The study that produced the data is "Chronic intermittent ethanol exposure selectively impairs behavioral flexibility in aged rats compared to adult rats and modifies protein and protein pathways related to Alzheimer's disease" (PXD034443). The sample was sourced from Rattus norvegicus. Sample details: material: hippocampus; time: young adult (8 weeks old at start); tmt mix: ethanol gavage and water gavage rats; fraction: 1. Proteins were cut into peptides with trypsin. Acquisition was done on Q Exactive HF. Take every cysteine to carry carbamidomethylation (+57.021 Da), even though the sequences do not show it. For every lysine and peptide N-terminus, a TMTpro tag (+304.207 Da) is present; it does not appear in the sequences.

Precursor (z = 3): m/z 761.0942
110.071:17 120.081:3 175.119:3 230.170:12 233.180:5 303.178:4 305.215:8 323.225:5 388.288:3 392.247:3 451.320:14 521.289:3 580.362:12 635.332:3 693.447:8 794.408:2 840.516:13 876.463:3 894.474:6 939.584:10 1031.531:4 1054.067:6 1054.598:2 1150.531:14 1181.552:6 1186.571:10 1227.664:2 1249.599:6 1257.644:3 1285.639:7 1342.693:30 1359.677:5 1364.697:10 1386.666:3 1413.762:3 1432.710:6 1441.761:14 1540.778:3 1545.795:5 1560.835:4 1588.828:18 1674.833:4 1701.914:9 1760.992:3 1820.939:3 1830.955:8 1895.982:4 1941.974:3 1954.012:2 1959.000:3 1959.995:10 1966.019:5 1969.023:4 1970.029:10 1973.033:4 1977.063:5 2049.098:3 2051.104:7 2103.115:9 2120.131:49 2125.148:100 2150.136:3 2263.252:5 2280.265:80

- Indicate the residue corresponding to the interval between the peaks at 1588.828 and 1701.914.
  The separation is 113.086, consistent with leucine or isoleucine (L/I) at residue mass 113.084.

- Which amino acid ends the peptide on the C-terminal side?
  K (lysine).

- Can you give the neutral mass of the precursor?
  The neutral mass is 2280.261 Da, from (m/z − 1.00728) × 3.

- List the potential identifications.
  SENCKDVFIEK
ID confidence: 99%

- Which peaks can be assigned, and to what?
  y1	451.320
y2	580.362
y3	693.447
y4	840.516
y5	939.584
y9	1760.992
b1	392.247
b2	521.289
b3	635.332
b5	1227.664
b6	1342.693
b7	1441.761
b8	1588.828
b9	1701.914
b10	1830.955
a7	1413.762
a8	1560.835
imm F	120.081
intact tag	305.215

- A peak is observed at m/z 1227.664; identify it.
  You are looking at b5 at m/z 1227.664, which corresponds to the first 5 residues (SENCK), charge 1+.

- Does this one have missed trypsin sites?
  n = 1; after K5.

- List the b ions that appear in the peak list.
  b1, b2, b3, b5, b6, b7, b8, b9 and b10.

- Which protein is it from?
  Amyloid-beta A4 precursor protein-binding family A member 1 (Apba1, O35430), residues 653 to 663.